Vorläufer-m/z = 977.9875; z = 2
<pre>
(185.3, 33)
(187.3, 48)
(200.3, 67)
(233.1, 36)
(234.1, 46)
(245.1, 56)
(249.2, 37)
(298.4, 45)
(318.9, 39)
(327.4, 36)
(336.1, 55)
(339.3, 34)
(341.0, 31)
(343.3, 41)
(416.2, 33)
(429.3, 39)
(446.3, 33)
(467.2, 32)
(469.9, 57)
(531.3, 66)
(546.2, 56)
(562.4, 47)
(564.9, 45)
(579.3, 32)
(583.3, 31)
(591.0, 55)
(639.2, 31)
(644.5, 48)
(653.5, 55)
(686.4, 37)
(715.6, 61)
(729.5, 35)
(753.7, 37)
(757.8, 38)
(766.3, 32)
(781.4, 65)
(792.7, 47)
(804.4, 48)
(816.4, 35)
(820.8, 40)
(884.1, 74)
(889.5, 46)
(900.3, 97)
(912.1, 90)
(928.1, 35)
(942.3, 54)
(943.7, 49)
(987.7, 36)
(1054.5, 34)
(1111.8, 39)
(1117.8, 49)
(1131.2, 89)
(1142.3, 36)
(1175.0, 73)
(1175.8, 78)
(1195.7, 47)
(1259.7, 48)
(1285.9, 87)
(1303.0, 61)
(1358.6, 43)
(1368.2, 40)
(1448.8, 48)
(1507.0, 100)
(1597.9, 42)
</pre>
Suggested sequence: TSPYGFQGMGVDGLILGSR
Match confidence: 0.90
Formula: C86H135N23O27S | Monoisotopic mass: 1953.9618 Da | Share of listed intensity explained: 15% | Bond coverage: 5 of 18 | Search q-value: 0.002 | Organism: Deinococcus radiodurans | Observed mass: 1953.960 Da | Order not fixed by the main ion series: T1-Y4, G5-F6, M9-D12, G13-R19
Fragment annotation: 653.5 = b6 | 715.6 = y7 | 781.4 = b7 | 1117.8 = y11 | 1175.0 = y12 | 1303.0 = y13 | 1507.0 = y15

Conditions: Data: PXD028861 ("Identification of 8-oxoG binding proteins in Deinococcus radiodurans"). Sample organism: Deinococcus radiodurans R1 = ATCC 13939 = DSM 20539. Sample conditions: strain: R1 (ATCC 13939); material: whole-cell lysate; genotype: wild type; treatment: 8-oxoG-modified RNA bait; medium: TGY; time: harvested at OD600 0.8; extract: RNA affinity pull-down eluate. The enzyme used for digestion was trypsin. Fragmented using HCD. Expect fragment mass errors of up to 0.5 m/z.